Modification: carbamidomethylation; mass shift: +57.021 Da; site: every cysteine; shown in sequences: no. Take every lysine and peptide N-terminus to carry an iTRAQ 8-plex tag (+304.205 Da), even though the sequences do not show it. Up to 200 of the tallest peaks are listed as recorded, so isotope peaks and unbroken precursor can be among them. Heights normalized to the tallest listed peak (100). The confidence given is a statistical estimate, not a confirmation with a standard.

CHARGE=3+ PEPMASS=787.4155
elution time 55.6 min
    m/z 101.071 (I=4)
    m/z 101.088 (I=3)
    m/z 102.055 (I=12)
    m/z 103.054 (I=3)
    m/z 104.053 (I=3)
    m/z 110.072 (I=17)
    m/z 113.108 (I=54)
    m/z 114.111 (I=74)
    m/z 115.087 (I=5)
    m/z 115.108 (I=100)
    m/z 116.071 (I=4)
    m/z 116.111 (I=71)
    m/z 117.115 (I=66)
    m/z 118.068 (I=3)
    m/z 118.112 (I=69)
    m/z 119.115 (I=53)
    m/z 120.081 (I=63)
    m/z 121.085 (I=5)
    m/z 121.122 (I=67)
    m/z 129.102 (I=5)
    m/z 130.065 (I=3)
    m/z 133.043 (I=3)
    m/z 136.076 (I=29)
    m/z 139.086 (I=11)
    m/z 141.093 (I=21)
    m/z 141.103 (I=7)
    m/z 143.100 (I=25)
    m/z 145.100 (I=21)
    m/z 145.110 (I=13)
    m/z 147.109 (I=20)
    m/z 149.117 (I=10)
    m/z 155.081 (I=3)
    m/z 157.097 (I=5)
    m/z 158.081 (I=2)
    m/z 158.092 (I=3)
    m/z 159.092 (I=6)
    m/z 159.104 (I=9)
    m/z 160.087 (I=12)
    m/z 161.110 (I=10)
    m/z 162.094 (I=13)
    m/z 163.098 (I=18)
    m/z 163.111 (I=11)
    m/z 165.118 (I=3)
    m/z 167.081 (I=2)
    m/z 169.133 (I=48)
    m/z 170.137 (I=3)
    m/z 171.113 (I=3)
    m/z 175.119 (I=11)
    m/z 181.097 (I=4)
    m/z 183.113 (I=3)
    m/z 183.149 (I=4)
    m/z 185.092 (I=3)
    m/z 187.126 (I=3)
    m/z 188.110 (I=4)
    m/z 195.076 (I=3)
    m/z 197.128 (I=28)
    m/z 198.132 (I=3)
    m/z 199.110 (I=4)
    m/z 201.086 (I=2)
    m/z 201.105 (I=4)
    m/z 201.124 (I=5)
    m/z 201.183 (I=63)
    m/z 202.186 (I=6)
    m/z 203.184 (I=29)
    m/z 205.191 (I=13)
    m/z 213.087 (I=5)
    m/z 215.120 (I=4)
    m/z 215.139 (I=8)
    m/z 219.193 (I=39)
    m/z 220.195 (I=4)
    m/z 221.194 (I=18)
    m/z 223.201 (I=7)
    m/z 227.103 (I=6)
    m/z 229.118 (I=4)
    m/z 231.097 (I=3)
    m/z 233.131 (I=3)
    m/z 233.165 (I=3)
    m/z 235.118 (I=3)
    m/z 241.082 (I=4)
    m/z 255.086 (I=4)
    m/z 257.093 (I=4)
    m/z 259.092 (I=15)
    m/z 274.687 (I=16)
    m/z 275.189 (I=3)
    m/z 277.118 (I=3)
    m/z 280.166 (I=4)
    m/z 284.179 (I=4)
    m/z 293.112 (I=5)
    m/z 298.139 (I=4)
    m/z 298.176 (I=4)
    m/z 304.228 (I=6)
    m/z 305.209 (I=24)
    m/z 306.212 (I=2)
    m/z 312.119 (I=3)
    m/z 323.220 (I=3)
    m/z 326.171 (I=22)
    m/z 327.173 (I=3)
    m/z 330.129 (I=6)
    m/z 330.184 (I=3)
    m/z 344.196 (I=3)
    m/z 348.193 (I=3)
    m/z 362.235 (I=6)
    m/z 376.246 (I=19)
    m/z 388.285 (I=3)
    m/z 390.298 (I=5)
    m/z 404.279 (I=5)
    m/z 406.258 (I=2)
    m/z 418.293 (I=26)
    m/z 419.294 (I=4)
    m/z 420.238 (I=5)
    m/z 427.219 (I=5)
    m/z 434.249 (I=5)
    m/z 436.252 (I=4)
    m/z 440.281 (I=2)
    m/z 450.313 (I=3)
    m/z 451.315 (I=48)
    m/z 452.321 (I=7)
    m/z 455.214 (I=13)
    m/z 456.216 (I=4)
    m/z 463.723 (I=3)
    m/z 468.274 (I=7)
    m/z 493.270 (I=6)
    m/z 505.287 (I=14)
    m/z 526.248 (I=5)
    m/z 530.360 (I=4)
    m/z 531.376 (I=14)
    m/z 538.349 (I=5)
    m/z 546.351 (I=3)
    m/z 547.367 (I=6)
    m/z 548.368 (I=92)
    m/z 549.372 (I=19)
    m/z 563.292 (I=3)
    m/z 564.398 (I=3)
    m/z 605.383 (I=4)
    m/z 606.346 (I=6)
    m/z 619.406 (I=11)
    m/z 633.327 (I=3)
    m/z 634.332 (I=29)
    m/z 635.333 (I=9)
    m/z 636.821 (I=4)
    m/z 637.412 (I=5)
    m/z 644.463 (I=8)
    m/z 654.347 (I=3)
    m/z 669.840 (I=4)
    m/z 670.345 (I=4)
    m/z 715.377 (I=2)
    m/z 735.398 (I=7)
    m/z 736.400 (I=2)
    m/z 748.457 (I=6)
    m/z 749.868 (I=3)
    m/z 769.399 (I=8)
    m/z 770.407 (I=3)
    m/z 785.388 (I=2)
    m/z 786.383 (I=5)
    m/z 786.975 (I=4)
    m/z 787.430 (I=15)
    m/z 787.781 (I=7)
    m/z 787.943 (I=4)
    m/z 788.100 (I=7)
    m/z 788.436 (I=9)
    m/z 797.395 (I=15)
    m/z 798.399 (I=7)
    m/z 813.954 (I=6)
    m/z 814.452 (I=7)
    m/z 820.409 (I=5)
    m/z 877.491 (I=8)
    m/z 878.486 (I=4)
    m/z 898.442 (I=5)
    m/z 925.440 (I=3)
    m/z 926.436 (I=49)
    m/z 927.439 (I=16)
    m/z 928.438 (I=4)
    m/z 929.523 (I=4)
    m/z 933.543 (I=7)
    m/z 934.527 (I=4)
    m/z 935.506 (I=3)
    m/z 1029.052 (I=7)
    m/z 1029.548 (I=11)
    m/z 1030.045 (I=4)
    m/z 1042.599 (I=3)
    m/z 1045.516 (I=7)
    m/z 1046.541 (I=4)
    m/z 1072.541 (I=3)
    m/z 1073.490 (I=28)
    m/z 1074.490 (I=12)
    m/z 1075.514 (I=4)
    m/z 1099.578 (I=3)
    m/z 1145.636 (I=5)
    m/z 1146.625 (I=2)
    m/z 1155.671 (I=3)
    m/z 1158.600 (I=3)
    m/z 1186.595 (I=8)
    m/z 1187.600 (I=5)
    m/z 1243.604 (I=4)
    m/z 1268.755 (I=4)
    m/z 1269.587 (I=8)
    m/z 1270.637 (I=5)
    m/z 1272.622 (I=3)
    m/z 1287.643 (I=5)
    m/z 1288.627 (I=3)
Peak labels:
imm(E)	102.055
reporter ion	113.108
reporter ion	114.111
reporter ion	115.108
reporter ion	116.111
reporter ion	117.115
reporter ion	118.112
reporter ion	119.115
reporter ion	121.122
imm(Y)	136.076
y2++	274.687
y2++ 13C	275.189
internal TPV-H2O	280.166
internal EAP	298.139
internal TPV	298.176
cleaved tag	305.209
cleaved tag 13C	306.212
internal EEA-H2O	312.119
internal PVE	326.171
internal PVE 13C	327.173
internal EEA	330.129
b1+	376.246
internal TPVE	427.219
y1+	451.315
y1+ 13C	452.321
internal PVEE	455.214
internal PVEE 13C	456.216
b2+	505.287
internal PVEEA	526.248
y2-H2O+	530.360
y2+	548.368
y2+ 13C	549.372
a3+	606.346
y3+	619.406
b3+	634.332
b3+ 13C	635.333
y4+	748.457
a4+	769.399
a4+ 13C	770.407
b4+	797.395
b4+ 13C	798.399
y5+	877.491
a5+	898.442
b5+	926.436
b5+ 13C	927.439
b5+ 13C2	928.438
a6+	1045.516
b6+	1073.490
b6+ 13C	1074.490
a7+	1158.600
b7+	1186.595
b7+ 13C	1187.600
b8+	1287.643
Best match: AEEYEFLTPVEEAPK (0.99)
Modified residues: only the fixed ones | Monoisotopic mass: 2359.2409 Da | Precursor mass error: -6.9 ppm | Intensity explained: 51% | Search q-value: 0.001 | Source protein: Rho GDP-dissociation inhibitor 1 (ARHGDIA, P52565) | Protein positions: 153-167 | Taxon: Homo sapiens | Precursor neutral mass: 2359.225 Da

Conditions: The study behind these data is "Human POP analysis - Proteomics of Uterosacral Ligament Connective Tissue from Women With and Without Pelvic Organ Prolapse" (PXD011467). Taxon: Homo sapiens. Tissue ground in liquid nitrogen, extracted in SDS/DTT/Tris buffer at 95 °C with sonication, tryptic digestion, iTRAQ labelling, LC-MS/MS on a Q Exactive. Digestion protease: trypsin. Spectra from Q Exactive.